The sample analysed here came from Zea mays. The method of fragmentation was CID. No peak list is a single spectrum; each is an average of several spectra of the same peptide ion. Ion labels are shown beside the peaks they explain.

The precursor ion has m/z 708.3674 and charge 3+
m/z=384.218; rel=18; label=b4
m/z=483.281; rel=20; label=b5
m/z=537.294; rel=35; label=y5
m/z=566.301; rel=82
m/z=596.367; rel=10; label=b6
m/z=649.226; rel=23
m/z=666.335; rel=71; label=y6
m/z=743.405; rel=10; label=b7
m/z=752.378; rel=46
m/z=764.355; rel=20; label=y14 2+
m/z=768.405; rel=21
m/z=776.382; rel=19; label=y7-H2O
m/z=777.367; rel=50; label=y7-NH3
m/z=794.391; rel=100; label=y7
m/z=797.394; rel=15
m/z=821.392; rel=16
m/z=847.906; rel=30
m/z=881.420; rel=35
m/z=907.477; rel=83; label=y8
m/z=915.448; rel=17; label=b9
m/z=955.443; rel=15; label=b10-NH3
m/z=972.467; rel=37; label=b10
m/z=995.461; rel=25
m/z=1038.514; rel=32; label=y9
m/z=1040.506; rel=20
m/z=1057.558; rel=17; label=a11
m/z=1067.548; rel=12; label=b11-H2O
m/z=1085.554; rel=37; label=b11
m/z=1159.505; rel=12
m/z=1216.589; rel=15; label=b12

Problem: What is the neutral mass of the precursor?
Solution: Neutral mass = 3 × (m/z − 1.00728) = 2122.080 Da.

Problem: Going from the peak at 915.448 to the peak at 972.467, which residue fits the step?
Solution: Delta = 57.019; match: glycine (G) (residue mass 57.021).

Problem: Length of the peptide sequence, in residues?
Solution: The peptide is 20 residues long.

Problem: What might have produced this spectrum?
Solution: NVGIVLM[Oxidation]GDGLMIQEGSFVK (confident, 99%)

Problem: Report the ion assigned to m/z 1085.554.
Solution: It is b11 at m/z 1085.554: the first 11 residues (NVGIVLMGDGL), charge 1+.

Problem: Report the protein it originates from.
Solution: ATP synthase subunit alpha, chloroplastic (atpA, P05022), residues 71 to 90.

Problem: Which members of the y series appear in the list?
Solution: y5, y6, y7, y8, y9 and y14.